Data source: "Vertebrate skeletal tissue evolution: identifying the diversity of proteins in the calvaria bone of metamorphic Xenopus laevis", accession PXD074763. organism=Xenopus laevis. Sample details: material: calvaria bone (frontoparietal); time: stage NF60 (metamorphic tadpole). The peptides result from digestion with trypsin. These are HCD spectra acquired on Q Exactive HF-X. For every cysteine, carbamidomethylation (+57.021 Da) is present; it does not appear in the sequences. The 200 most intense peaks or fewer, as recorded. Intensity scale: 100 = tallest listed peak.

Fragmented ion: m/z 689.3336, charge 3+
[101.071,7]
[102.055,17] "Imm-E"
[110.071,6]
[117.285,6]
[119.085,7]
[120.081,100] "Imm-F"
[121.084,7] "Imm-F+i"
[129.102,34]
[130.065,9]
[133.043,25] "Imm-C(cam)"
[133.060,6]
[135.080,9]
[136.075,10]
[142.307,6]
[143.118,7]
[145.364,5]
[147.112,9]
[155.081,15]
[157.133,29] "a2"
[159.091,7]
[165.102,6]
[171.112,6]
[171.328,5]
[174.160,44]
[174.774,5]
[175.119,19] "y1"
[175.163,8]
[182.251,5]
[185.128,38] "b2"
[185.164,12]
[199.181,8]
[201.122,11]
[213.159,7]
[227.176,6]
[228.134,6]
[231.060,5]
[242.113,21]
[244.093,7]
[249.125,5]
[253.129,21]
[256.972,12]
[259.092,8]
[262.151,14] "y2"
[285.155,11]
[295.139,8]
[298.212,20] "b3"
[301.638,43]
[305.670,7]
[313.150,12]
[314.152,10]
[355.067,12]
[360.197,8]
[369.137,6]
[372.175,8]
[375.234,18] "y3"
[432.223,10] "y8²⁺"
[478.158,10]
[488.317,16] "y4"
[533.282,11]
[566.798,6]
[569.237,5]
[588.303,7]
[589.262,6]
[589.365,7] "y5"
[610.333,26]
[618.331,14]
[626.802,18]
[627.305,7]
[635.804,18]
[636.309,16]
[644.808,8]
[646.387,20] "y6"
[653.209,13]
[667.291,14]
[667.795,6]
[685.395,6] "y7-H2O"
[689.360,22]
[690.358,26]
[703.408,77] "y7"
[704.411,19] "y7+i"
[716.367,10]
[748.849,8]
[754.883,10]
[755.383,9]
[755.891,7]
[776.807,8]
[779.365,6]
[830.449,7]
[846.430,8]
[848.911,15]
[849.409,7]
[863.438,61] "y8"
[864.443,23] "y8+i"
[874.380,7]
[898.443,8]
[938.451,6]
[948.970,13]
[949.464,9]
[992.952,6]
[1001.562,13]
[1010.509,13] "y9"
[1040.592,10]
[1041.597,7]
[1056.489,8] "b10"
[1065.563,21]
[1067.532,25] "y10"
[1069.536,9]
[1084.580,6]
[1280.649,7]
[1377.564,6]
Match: ALLVDDENEGFCGGTILSR
Conf.: firm, 99%
Monoisotopic mass: 2064.9786 Da
Error: +0.2 ppm
From protein: coagulation factor Xa (f10.L, Q6PAG2)
Residues: 243-261
Organism: Xenopus laevis
Observed mass: 2064.979 Da
Order not shown by the fragments: A1-L2, V4-E9